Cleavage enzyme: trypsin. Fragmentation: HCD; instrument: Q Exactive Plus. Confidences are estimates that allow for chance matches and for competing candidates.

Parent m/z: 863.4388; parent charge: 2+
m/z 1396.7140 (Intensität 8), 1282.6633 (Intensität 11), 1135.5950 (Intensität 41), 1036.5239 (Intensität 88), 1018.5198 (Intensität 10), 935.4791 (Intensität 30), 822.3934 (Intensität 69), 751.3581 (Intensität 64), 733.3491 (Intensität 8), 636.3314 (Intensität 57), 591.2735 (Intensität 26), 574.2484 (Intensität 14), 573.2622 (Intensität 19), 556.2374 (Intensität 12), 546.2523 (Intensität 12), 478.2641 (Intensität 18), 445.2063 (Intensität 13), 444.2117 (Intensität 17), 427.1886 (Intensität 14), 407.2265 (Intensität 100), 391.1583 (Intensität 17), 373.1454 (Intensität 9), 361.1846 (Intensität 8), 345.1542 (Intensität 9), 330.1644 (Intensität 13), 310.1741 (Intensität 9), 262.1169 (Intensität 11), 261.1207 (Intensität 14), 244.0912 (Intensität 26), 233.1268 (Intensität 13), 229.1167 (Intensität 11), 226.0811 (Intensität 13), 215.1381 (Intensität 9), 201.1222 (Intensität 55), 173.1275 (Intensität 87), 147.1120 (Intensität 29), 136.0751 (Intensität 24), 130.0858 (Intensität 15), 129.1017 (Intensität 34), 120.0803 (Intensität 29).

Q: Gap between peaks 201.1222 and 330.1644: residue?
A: The separation is 129.0422, consistent with glutamate (E) at residue mass 129.0426.

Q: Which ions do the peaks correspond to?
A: 120.08 -> F immonium; 129.10 -> y1-H2O+; 130.09 -> y1-NH3+; 136.08 -> Y immonium; 147.11 -> y1+; 173.13 -> a2+; 201.12 -> b2+; 215.14 -> internal TL; 226.08 -> internal EN-H2O; 229.12 -> internal VE; 233.13 -> internal PY-CO; 244.09 -> internal EN; 261.12 -> internal PY; 262.12 -> internal NF; 310.17 -> y2+; 330.16 -> b3+; 361.18 -> internal NFV; 373.15 -> internal ENF-H2O; 391.16 -> internal ENF; 407.23 -> y3+; 478.26 -> y4+; 573.26 -> b5-H2O+; 574.25 -> b5-NH3+; 591.27 -> b5+; 636.33 -> y6+; 733.35 -> y7-H2O+; 751.36 -> y7+; 822.39 -> y8+; 935.48 -> y9+; 1018.52 -> y10-H2O+; 1036.52 -> y10+; 1135.60 -> y11+; 1282.66 -> y12+; 1396.71 -> y13+

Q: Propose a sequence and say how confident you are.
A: TVENFVTLADGTAPYK, firm, 99%

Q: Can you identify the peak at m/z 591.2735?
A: The signal at m/z 591.2735 corresponds to b5+, namely the first 5 residues (TVENF), charge 1+.

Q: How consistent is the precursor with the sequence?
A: The m/z calculates to 863.4383, so the error is +0.5 ppm.

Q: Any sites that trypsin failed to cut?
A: It has none.

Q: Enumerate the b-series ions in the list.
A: b2, b3 and b5.